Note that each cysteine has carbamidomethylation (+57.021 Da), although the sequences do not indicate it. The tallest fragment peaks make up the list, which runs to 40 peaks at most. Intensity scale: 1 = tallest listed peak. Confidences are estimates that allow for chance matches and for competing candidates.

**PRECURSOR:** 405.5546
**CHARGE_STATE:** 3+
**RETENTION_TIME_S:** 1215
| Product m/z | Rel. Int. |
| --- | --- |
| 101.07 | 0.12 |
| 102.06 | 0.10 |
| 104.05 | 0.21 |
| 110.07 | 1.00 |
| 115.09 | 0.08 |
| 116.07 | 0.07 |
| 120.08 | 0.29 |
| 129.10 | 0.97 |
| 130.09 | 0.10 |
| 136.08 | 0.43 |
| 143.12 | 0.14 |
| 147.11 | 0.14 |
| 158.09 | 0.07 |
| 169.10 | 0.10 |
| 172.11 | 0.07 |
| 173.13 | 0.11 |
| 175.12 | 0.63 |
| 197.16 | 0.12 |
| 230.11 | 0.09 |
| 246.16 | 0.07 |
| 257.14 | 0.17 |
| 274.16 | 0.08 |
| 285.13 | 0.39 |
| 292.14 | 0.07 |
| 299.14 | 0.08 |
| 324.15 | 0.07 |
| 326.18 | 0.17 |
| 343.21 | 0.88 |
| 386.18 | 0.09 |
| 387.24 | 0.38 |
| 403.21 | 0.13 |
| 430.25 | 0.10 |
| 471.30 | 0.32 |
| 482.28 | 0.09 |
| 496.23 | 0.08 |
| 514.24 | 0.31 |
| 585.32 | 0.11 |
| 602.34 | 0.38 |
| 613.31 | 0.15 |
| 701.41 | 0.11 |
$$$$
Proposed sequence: HFTQVMKPAR (prob. 99%)
Modifications: none
Elemental formula: C54H87N17O13S
Theoretical neutral mass: 1213.6390 Da
Error: +2.4 ppm
Intensity explained: 64%
Backbone bonds with an ion: 8 of 9
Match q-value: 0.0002
Order not shown by the fragments: H1-F2
Matched peaks: [(175.12, "y1"), (246.16, "y2"), (343.21, "y3"), (172.11, "y3++"), (471.30, "y4"), (602.34, "y5"), (701.41, "y6"), (285.13, "b2"), (386.18, "b3"), (514.24, "b4"), (613.31, "b5"), (158.09, "y1-NH3"), (326.18, "y3-NH3"), (585.32, "y5-NH3"), (496.23, "b4-H2O"), (257.14, "a2"), (169.10, "internal PA"), (230.11, "internal TQ"), (101.07, "imm. Q"), (104.05, "imm. M"), (110.07, "imm. H"), (120.08, "imm. F")]

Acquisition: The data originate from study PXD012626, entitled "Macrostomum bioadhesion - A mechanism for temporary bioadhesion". Material from Macrostomum lignano was analysed. Enzyme used for proteolysis: trypsin. Acquisition details: instrument Q Exactive, fragmentation HCD.